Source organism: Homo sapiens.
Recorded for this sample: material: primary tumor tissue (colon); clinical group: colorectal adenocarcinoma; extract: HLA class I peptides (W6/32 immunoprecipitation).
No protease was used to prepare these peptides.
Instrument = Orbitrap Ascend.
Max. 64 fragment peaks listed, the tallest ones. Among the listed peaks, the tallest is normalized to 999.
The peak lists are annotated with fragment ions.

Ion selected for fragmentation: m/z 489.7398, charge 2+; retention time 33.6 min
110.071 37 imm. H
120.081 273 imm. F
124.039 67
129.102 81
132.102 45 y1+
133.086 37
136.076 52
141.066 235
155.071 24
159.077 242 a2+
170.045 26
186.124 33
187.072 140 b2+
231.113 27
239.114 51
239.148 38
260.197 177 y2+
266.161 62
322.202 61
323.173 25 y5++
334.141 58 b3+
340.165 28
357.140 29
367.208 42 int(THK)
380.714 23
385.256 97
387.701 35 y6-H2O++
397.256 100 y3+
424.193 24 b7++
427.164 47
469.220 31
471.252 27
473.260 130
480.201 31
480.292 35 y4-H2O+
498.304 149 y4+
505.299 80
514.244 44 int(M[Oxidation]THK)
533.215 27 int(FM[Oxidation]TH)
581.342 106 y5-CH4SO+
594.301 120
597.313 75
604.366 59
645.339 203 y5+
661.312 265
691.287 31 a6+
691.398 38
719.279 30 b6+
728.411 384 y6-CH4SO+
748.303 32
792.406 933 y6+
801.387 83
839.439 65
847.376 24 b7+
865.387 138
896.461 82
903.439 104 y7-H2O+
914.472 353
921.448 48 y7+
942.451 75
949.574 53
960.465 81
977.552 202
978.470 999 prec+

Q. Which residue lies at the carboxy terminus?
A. L/I, leucine or isoleucine.

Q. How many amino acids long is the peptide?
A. The peptide is 8 residues long.

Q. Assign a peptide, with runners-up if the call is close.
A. GEFM[Oxidation]THKL
How sure: very strong
Close rivals: none close

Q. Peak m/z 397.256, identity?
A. The ion at m/z 397.256 is y3+, corresponding to the last 3 residues (HKL), charge 1+.